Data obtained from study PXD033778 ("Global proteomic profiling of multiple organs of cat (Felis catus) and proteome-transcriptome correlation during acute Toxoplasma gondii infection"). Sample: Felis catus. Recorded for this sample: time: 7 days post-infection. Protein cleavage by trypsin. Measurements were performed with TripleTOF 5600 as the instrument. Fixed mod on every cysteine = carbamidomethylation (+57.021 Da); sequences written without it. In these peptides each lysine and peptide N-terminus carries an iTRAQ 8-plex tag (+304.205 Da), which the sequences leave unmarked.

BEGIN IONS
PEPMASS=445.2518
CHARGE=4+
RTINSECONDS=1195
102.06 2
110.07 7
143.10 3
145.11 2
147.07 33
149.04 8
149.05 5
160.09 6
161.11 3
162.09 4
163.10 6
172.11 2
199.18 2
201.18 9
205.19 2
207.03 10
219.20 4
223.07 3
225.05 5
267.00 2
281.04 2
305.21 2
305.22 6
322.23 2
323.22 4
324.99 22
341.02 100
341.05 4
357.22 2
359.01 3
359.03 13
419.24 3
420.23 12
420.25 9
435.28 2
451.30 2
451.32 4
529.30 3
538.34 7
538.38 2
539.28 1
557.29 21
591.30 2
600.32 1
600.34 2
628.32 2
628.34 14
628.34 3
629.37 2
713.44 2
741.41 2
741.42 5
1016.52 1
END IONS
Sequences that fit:
  DHALLEEQSK, 99%
Molecular formula: C63[13C]14H128N20[15N]2O25
Intensity explained: 20%
Backbone bonds with an ion: 6 of 9
Protein: Actinin alpha 4 (ACTN4, A0ABI8AA22)
Position in protein: 747-756
Organism: Felis catus
Annotation: 451.32 y1 | 538.34 y2 | 420.23 b1 | 557.29 b2 | 628.34 b3 | 741.42 b4 | 539.28 b2-H2O | 529.30 a2 | 600.34 a3 | 102.06 immonium E | 110.07 immonium H